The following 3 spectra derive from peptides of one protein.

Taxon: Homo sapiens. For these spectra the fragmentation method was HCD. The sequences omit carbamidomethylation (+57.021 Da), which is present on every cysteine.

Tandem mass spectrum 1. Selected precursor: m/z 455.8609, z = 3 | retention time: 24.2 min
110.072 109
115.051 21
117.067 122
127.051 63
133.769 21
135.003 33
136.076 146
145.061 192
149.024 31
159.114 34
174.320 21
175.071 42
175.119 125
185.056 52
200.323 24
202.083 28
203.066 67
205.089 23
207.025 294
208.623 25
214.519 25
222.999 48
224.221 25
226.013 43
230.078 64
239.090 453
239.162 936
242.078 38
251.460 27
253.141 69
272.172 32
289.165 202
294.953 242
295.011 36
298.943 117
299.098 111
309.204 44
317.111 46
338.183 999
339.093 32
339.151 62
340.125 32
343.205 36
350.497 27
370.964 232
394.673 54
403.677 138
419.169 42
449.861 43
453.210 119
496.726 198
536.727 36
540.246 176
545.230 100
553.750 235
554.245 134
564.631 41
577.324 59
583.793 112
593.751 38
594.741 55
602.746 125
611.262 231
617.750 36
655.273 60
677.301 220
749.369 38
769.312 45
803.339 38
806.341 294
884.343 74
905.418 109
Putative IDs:
- GSDNSVEHSDYR | 99%
Peak assignments: H immonium = 110.072, a2 = 117.067, b2-H2O = 127.051, Y immonium = 136.076, b2 = 145.061, int SD-CO = 175.071, y1 = 175.119, int SD-H2O = 185.056, int NS = 202.083, int SD = 203.066, int DN = 230.078, b3-H2O = 242.078, int SDN-H2O = 299.098, int SDN = 317.111, y2 = 338.183, y5^2 = 339.151, int HSD = 340.125, y6-H2O^2 = 394.673, y6^2 = 403.677, precursor-H2O^3 = 449.861, y3 = 453.210, y8^2 = 496.726, y4 = 540.246, y9-NH3^2 = 545.230, y9^2 = 553.750, y10-NH3^2 = 602.746, y10^2 = 611.262, y5 = 677.301, y6 = 806.341, y7 = 905.418

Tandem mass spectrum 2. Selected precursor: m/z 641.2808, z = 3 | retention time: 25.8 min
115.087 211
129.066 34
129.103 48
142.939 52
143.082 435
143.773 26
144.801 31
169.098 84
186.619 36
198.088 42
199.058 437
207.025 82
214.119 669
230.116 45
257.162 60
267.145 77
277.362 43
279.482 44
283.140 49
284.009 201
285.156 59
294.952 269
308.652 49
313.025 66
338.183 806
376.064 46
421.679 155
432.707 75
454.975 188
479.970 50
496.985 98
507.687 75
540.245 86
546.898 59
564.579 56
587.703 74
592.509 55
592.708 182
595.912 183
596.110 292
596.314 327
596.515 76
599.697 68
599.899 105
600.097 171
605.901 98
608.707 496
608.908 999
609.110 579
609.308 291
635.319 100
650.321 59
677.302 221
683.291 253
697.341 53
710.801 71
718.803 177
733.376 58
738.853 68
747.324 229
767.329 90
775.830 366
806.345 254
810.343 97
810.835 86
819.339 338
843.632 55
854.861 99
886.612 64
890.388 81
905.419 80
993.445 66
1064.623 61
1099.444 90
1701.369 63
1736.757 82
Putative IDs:
- AAAASGGAGSDNSVEHSDYR | 99%
Peak assignments: a2 = 115.087, b2 = 143.082, b3 = 214.119, int AAS = 230.116, a4 = 257.162, b4-H2O = 267.145, b4 = 285.156, y2 = 338.183, y4 = 540.245, y5 = 677.302, y12^2 = 683.291, y13^2 = 718.803, y14^2 = 747.324, y15^2 = 775.830, y6 = 806.345, y16-H2O^2 = 810.343, y16-NH3^2 = 810.835, y16^2 = 819.339, y17^2 = 854.861, y18^2 = 890.388, y7 = 905.419

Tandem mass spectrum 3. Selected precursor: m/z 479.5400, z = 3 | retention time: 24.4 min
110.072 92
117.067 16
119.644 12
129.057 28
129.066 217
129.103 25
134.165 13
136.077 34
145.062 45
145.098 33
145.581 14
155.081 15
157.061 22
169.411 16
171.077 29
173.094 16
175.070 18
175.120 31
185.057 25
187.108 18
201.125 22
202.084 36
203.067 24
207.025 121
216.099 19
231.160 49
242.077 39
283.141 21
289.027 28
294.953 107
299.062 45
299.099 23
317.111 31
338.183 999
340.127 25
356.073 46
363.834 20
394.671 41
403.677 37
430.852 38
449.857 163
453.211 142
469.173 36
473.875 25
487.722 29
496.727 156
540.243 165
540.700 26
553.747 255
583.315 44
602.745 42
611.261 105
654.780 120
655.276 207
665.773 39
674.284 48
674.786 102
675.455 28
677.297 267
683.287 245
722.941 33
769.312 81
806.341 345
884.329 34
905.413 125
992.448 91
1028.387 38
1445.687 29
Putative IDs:
- AGSDNSVEHSDYR | 99%
Peak assignments: H immonium = 110.072, int GS-CO = 117.067, b2 = 129.066, Y immonium = 136.077, int GS = 145.062, int SD-CO = 175.070, y1 = 175.120, int SD-H2O = 185.057, int SV = 187.108, int NS = 202.084, int SD = 203.067, b3 = 216.099, int SDN-H2O = 299.099, int SDN = 317.111, y2 = 338.183, int HSD = 340.127, y6-H2O^2 = 394.671, y6^2 = 403.677, y3 = 453.211, int EHSD = 469.173, y8-H2O^2 = 487.722, y8^2 = 496.727, y4 = 540.243, y9^2 = 553.747, y10-NH3^2 = 602.745, y10^2 = 611.261, y11^2 = 654.780, y12-H2O^2 = 674.284, y5 = 677.297, y12^2 = 683.287, y6 = 806.341, y7 = 905.413, y8 = 992.448

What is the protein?
Pre-B-cell leukemia transcription factor 1 (PBX1, P40424).

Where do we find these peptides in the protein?
AAAASGGAGSDNSVEHSDYR (132-151), AGSDNSVEHSDYR (139-151), GSDNSVEHSDYR (140-151).

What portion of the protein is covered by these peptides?
20 of the 430 residues, or 5%.